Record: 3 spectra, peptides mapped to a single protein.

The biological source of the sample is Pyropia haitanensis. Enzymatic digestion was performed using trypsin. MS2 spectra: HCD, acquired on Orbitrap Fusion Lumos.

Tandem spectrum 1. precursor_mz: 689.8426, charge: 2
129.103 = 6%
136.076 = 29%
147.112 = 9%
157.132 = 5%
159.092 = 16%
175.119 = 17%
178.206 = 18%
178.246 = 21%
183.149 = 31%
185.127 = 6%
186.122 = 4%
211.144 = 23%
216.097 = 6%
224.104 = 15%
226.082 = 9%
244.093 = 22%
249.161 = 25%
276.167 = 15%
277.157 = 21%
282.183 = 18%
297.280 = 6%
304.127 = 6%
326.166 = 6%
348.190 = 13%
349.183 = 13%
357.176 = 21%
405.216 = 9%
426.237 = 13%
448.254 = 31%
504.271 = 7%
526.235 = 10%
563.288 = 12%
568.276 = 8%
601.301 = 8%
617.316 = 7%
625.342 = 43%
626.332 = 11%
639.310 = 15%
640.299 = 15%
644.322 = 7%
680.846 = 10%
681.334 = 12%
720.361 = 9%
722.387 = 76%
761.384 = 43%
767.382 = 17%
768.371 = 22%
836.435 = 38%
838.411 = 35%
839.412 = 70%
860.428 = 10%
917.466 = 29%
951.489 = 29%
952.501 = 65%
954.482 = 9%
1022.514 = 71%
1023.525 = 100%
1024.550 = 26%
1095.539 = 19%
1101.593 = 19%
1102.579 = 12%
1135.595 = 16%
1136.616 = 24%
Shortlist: {"QDIWNPYISSR": "99%"}
Peak labels:
136.076,imm. Y
159.092,imm. W
175.119,y1
216.097,a2
226.082,b2-H2O
244.093,b2
349.183,y3
357.176,b3
526.235,b4-NH3
625.342,y5
680.846,precursor-H2O++
681.334,precursor-NH3++
722.387,y6
836.435,y7
1022.514,y8
1135.595,y9

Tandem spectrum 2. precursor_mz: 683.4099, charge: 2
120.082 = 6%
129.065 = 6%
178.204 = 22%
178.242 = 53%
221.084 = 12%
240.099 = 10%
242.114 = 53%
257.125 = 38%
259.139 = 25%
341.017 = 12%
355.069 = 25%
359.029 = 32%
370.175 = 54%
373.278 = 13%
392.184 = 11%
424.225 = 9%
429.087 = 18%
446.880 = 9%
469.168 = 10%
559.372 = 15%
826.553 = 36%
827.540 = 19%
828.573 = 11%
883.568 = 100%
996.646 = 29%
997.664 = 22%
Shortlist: {"[Acetyl]-AQQLGPVASVLLK": "99%"}
Peak labels:
242.114,b2
257.125,int(QQ)
370.175,b3
373.278,y3
559.372,y5
826.553,y8
883.568,y9
996.646,y10

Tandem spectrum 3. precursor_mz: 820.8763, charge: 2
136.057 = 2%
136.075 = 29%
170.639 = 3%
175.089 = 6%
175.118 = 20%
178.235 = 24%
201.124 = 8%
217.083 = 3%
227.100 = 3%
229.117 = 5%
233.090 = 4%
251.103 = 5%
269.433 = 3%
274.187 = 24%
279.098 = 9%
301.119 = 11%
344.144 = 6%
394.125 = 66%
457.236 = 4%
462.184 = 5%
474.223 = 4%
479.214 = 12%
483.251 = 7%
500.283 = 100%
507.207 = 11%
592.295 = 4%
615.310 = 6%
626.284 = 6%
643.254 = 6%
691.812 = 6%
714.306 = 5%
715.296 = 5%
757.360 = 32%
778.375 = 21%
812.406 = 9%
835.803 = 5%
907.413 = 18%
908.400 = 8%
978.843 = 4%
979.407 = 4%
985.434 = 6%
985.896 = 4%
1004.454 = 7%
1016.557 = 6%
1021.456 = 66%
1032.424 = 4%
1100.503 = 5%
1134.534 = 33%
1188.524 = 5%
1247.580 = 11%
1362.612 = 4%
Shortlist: {"YDDLLNEYDPEVR": "99%"}
Peak labels:
136.075,imm. Y
175.118,y1
201.124,int(DL-CO)
227.100,int(PE)
229.117,int(DL)
251.103,a2
274.187,y2
279.098,b2
344.144,int(DDL)
394.125,b3
479.214,a4
483.251,y4-NH3
500.283,y4
507.207,b4
615.310,y5
778.375,y6
907.413,y7
1021.456,y8
1134.534,y9

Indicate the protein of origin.
Uncharacterized protein (I4F81_004869, A0ACC3BX32, Pyropia yezoensis).

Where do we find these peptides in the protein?
AQQLGPVASVLLK (2-14), YDDLLNEYDPEVR (44-56), QDIWNPYISSR (95-105).

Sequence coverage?
A total of 37 of 119 residues (31%).